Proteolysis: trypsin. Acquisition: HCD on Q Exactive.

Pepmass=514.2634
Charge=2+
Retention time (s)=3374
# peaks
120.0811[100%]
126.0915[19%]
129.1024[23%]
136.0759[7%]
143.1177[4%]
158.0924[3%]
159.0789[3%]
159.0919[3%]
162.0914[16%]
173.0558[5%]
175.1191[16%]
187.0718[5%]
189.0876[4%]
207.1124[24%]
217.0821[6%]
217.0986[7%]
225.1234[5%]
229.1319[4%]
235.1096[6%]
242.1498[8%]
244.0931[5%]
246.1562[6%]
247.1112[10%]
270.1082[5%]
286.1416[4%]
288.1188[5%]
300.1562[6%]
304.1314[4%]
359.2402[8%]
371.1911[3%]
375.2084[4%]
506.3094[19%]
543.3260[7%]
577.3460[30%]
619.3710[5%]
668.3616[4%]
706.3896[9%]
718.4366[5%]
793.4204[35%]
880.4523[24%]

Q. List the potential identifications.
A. FSSEAFIAR
Probability: 99%
Alternative assignments: none found

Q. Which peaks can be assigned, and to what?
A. 120.0811 -> F immonium | 793.4204 -> y7 | 577.3460 -> y5 | 207.1124 -> a2 | 880.4523 -> y8 | 506.3094 -> y4 | 175.1191 -> y1 | 706.3896 -> y6 | 359.2402 -> y3 | 217.0986 -> b2-H2O | 235.1096 -> b2 | 217.0821 -> int SE | 246.1562 -> y2 | 270.1082 -> int SEA-H2O | 288.1188 -> int SEA | 189.0876 -> int SE-CO | 304.1314 -> b3-H2O | 229.1319 -> y2-NH3 | 158.0924 -> y1-NH3

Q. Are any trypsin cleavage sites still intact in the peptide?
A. No.

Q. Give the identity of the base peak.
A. m/z 120.0811 corresponds to F immonium, i.e. the immonium ion of phenylalanine.

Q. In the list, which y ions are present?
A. y1, y2, y3, y4, y5, y6, y7 and y8.

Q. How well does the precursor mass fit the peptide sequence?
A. Against the calculated m/z of 514.2640, the error is -1.2 ppm.